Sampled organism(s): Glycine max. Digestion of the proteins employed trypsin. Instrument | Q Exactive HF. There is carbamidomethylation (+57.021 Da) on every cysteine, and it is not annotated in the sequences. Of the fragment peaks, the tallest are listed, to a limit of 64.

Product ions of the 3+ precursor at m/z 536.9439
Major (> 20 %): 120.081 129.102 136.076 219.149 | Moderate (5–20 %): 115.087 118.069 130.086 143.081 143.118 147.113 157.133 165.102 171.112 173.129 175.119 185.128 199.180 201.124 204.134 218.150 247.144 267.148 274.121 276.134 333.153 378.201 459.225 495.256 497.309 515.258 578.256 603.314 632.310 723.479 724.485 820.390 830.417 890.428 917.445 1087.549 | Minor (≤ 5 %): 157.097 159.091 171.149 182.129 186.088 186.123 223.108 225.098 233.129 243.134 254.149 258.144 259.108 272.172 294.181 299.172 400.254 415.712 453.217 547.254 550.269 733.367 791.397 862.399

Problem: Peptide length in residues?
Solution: It has 14 residues.

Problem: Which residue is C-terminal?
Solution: It is lysine (K).

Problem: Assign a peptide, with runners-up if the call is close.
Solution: VFFQGISPTHYQGK
P(correct): 99%

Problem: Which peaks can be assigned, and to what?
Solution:
immonium F 120.08
y1-H2O 129.10
y1-NH3 130.09
immonium Y 136.08
internal GI-CO 143.12
y1 147.11
internal GI 171.11
internal IS-CO 173.13
internal QG 186.09
y2-H2O 186.12
internal IS 201.12
y2 204.13
a2 219.15
b2 247.14
internal GIS 258.14
internal FQ 276.13
internal QGI 299.17
internal FQG 333.15
y7^2 415.71
y8^2 459.23
y4 495.26
y5 632.31
y6 733.37
y7 830.42
y8 917.45
y10 1087.55

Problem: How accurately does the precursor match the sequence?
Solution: Taking 536.9438 as the calculated m/z, the error equals +0.2 ppm.

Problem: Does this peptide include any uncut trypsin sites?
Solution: No missed sites.

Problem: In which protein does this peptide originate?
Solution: Uncharacterized protein (LOC100818476, I1MER4), residues 268 to 281.

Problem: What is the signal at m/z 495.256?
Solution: The annotation at m/z 495.256 is y4, which stands for the last 4 residues (YQGK), charge 1+.